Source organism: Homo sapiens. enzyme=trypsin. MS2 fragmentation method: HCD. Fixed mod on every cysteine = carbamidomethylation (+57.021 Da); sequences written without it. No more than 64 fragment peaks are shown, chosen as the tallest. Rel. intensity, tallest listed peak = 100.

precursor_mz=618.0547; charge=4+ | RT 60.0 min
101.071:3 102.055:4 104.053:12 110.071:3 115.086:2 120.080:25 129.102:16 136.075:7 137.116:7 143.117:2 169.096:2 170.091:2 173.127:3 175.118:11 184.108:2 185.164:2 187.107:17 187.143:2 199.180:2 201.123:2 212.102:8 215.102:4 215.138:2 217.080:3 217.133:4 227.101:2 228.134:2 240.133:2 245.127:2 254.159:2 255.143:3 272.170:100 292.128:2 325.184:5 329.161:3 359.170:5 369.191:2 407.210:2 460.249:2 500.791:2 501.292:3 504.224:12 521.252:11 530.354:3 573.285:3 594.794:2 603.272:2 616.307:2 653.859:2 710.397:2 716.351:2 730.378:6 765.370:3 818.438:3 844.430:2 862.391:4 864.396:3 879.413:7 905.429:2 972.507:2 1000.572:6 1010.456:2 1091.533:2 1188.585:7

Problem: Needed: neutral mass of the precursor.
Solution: (m/z − 1.00728) × 4 = 2468.190 Da.

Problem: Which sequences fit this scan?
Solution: KFMNPFNMPNLYQKLESDPR (99%)

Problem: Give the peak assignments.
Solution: y2 272.170; imm(F) 120.080; b4-NH3 504.224; imm(M) 104.053; y1 175.118; b4 521.252; int NP 212.102; b7 879.413; imm(Y) 136.075; y12^2+ 730.378; int NPF 359.170; int PNL 325.184; int PF-CO 217.133; imm(E) 102.055; b7-NH3 862.391; int ES 217.080; b6 765.370; y2-NH3 255.143; imm(Q) 101.071; y6 716.351; y3-H2O 369.191; int PF 245.127; y8 972.507; y2-H2O 254.159; int YQ 292.128; int NP-CO 184.108; y5 603.272; b3 407.210; int NL 228.134; int PNLYQ 616.307; b8 1010.456

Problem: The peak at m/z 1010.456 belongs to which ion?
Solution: mz=1010.456; ion=b8; description=the first 8 residues (KFMNPFNM), charge 1+